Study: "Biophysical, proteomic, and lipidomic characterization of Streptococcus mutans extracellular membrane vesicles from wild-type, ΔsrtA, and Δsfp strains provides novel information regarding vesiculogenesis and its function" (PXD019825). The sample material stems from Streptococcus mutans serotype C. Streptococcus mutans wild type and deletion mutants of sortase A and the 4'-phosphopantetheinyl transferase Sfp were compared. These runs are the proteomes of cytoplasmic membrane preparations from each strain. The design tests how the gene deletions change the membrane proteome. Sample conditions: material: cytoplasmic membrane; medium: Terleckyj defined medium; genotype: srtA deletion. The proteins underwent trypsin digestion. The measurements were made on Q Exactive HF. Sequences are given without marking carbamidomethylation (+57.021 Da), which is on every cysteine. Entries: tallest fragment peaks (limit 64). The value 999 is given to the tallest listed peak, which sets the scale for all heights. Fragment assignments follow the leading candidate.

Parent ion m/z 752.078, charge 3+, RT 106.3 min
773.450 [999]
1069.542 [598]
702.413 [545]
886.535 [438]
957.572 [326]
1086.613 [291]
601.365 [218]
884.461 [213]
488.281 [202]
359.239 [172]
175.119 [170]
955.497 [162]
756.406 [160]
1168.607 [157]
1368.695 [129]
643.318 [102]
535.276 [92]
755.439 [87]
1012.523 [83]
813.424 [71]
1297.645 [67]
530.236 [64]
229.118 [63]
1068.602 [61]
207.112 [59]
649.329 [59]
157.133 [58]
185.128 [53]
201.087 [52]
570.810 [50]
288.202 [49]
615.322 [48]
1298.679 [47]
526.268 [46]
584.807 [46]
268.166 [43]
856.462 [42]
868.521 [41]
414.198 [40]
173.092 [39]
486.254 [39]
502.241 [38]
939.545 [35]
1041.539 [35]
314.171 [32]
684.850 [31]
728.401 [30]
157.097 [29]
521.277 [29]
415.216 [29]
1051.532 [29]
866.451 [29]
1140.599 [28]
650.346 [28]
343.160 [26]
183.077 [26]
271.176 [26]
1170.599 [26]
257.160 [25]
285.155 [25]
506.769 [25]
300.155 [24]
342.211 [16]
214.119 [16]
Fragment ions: 175.12: y1; 288.20: y2; 359.24: y3; 488.28: y4; 601.37: y5; 702.41: y6; 773.45: y7; 886.54: y8; 957.57: y9; 1086.61: y10; 530.24: b5; 643.32: b6; 756.41: b7; 813.42: b8; 884.46: b9; 955.50: b10; 1012.52: b11; 1069.54: b12; 535.28: b12 2+; 1168.61: b13; 584.81: b13 2+; 1297.65: b14; 649.33: b14 2+; 1368.70: b15; 684.85: b15 2+; 271.18: y2-NH3; 342.21: y3-NH3; 755.44: y7-H2O; 868.52: y8-H2O; 1068.60: y10-H2O; 866.45: b9-H2O; 1051.53: b12-H2O; 526.27: b12-H2O 2+; 207.11: a2; 502.24: a5; 615.32: a6; 856.46: a9; 1041.54: a12; 157.10: GV internal; 157.13: AI-CO internal; 173.09: AT internal; 183.08: EA-H2O internal; 185.13: AI internal; 201.09: EA internal; 214.12: GGV internal; 229.12: VE internal; 285.16: AGGV internal; 300.16: VEA internal; 314.17: EAI internal; 343.16: GGVE internal; 415.22: ATIE internal
Possible identities:
1. SFTGHLLGAAGGVEAIATIEAIR (firm, 99%)
Molecular formula: C100H164N28O31; Calculated monoisotopic mass: 2253.2117 Da; Bond coverage: 18 of 22; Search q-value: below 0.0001; Protein: 3-oxoacyl-[acyl-carrier-protein] synthase 2 (fabF, A0AAX1K2D4); Organism: Streptococcus mutans; Neutral mass: 2253.212 Da